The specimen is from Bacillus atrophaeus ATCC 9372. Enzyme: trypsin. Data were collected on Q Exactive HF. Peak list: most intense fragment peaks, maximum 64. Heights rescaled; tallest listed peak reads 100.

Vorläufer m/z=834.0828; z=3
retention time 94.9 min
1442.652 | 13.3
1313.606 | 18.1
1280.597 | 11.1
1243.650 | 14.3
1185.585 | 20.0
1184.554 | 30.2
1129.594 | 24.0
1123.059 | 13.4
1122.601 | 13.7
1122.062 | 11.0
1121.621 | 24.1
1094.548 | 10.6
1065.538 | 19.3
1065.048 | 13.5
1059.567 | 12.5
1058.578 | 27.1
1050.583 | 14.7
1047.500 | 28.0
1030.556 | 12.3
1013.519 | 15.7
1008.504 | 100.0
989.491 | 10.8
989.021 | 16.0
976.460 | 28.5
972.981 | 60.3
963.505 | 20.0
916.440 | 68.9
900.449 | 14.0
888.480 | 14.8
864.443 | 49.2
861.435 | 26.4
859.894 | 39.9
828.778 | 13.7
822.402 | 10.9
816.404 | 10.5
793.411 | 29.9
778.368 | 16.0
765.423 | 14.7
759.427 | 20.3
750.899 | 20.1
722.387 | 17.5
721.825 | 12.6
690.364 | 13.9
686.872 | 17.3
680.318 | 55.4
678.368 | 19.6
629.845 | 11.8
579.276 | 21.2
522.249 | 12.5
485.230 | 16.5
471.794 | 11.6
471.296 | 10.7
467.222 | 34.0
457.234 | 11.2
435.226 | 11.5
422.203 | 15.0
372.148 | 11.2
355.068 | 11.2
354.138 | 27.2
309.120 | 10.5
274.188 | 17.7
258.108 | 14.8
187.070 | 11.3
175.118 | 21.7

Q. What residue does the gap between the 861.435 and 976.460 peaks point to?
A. The residue mass of aspartate (D) is 115.027, which matches the gap of 115.025.

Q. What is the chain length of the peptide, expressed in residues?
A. It contains 22 residues.

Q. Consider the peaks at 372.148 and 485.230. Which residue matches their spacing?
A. The spacing comes out at 113.082. That corresponds to leucine or isoleucine (L/I), residue mass 113.084.

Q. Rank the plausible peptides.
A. EGANIAILYLEEHADAEETKQR - near certain

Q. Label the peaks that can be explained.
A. 175.118 y1 | 861.435 y7 | 976.460 y8 | 1047.500 y9 | 1184.554 y10 | 1313.606 y11 | 1442.652 y12 | 721.825 y12 2+ | 778.368 y13 2+ | 859.894 y14 2+ | 916.440 y15 2+ | 972.981 y16 2+ | 1008.504 y17 2+ | 1065.048 y18 2+ | 1122.062 y19 2+ | 187.070 b2 | 258.108 b3 | 372.148 b4 | 485.230 b5 | 1058.578 b10 | 354.138 b4-H2O | 467.222 b5-H2O | 765.423 b8-NH3
Probable co-eluting peptide: ALEEPIRQIAHNAGLEGSVIVER/3 at m/z 834.46, with 759.427 y7 | 888.480 y8 | 1050.583 b9 | 1121.621 b10 | 1243.650 y12